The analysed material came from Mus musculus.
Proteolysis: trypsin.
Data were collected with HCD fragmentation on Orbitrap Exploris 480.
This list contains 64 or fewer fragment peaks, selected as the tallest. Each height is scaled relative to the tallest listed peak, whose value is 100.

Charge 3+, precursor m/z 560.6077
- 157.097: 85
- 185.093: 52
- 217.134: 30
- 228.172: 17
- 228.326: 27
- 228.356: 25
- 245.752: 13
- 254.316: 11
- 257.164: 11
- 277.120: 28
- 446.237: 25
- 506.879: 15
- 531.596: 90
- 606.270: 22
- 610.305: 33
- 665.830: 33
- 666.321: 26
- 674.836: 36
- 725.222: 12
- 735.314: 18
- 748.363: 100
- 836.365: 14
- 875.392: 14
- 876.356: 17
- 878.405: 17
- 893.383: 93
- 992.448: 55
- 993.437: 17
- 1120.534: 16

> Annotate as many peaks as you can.
m/z 446.237: y4
m/z 606.270: y5 +C[+57.0215]
m/z 735.314: y6 +E
m/z 836.365: y7 +T
m/z 893.383: y8 +G
m/z 992.448: y9 +V
m/z 1120.534: y10 +K
m/z 610.305: y11++ +V
m/z 674.836: y12++ +E
m/z 748.363: y13++ +F
m/z 531.596: y14+++ +P
m/z 185.093: b2 +SP
m/z 257.164: y2-H2O
m/z 876.356: y8-NH3
m/z 665.830: y12-H2O++
m/z 666.321: y12-NH3++
m/z 157.097: a2
m/z 228.172: VK internal
m/z 277.120: FE internal

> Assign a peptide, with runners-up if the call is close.
SPFEVKVGTEC[+57.0215]GNQK
How sure: 0.99